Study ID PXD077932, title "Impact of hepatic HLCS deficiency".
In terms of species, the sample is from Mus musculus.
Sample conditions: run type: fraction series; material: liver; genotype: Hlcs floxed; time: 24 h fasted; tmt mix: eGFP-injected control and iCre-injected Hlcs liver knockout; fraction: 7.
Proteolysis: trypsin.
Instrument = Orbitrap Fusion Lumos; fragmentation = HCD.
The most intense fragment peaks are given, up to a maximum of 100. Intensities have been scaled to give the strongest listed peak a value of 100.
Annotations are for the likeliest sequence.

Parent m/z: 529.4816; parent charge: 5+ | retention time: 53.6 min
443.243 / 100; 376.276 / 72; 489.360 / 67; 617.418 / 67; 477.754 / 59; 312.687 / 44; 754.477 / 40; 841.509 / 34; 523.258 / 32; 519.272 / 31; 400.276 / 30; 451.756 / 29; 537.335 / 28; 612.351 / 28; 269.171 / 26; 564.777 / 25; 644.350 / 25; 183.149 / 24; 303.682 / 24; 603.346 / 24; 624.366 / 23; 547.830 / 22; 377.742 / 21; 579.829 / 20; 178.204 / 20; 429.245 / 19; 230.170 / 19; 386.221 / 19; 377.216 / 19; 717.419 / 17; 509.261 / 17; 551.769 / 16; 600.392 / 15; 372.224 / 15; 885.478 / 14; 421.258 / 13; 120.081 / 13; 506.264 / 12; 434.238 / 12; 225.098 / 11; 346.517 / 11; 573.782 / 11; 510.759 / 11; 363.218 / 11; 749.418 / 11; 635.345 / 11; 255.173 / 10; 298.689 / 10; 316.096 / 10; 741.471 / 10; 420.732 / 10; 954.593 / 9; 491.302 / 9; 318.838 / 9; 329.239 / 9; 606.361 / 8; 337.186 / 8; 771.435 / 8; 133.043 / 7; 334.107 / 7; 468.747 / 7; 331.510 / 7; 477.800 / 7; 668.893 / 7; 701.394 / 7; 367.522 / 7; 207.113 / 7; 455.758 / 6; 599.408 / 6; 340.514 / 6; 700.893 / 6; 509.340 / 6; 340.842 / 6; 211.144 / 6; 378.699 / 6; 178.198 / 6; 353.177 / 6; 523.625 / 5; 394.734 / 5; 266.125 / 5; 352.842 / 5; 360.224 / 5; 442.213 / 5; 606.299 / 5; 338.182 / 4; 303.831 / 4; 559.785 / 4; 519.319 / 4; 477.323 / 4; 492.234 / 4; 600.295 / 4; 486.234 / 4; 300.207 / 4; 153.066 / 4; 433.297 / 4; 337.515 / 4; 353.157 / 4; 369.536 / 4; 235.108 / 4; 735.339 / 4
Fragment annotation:
- y1 +K[+229.1629], 376.28
- y2 +L, 489.36
- y3 +Q, 617.42
- y4 +H, 754.48
- y4++, 377.74
- y5 +S, 841.51
- y5++, 421.26
- y6 +L, 954.59
- y6++, 477.80
- y8++ +GM[+15.9949], 579.83
- y9++ +E, 644.35
- y10++ +I, 700.89
- y11++ +P, 749.42
- b1 +[+229.1629]-V, 329.24
- b2 +A, 400.28
- b3 +H, 537.34
- b3++, 269.17
- b4 +S, 624.37
- b4++, 312.69
- b5 +F, 771.44
- b5++, 386.22
- b6 +N, 885.48
- b6++, 443.24
- b7++ +C[+57.0215], 523.26
- b8++ +T, 573.78
- y3-H2O, 599.41
- y3-NH3, 600.39
- y8-CH4SO++, 547.83
- y9-CH4SO++, 612.35
- y9-H2O++, 635.35
- y10-CH4SO++, 668.89
- y11-CH4SO++, 717.42
- b3-H2O, 519.32
- b4-H2O, 606.36
- b4-H2O++, 303.68
- b5-H2O++, 377.22
- b6-H2O++, 434.24
- b8-H2O++, 564.78
- a3, 509.34
- internal-PI-CO, 183.15
- internal-SF-CO, 207.11
- internal-PI, 211.14
- internal-HS, 225.10
- internal-SF, 235.11
- internal-HQ, 266.13
- internal-EGM[+15.9949]-H2O, 316.10
- internal-EGM[+15.9949], 334.11
- internal-LSH, 338.18
- internal-SHQ, 353.16
- imm F, 120.08
- imm C(cam), 133.04
- intact tag, 230.17
- y10++ 13C, 701.39
Match: [+229.1629]-VAHSFNC[+57.0215]TPIEGM[+15.9949]LSHQLK[+229.1629] (firm, 99%)
Matched intensity: 69%
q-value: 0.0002
Source protein: Proliferation-associated protein 2G4 (Pa2g4, P50580)
Location: 173-191
Organism: Mus musculus
Neutral mass: 2642.372 Da